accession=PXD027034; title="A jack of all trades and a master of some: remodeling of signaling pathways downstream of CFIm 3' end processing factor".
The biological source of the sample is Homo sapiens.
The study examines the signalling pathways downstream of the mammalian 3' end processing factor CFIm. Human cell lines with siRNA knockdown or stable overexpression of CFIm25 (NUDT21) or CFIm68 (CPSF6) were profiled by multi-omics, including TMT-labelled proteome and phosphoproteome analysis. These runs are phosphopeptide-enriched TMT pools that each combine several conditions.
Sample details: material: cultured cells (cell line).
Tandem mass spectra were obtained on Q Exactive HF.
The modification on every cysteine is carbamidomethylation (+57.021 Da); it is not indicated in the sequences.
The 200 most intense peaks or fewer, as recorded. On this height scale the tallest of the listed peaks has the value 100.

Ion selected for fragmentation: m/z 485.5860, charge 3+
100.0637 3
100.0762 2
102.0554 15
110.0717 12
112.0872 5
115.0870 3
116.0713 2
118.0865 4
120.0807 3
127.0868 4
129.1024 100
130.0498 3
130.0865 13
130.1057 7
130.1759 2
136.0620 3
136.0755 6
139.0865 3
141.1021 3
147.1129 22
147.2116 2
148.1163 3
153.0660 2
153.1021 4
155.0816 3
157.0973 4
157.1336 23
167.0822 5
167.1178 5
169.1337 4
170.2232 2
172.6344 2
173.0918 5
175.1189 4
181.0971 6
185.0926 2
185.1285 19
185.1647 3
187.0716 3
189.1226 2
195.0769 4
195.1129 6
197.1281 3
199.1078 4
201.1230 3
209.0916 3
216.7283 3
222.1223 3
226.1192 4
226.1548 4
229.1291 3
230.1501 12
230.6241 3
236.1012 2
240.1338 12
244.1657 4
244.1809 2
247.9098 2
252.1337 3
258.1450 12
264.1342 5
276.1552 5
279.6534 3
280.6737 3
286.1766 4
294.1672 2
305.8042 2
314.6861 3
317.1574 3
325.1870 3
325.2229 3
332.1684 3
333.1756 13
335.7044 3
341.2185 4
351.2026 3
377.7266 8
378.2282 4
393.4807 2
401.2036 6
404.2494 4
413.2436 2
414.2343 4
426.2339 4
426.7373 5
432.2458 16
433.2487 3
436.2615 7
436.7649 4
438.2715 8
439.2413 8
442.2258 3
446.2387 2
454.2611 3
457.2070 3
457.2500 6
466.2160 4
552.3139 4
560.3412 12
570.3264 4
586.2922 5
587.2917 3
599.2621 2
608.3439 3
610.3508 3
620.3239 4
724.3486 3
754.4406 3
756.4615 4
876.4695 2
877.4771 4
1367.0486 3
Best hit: unassigned
Observed mass: 1453.736 Da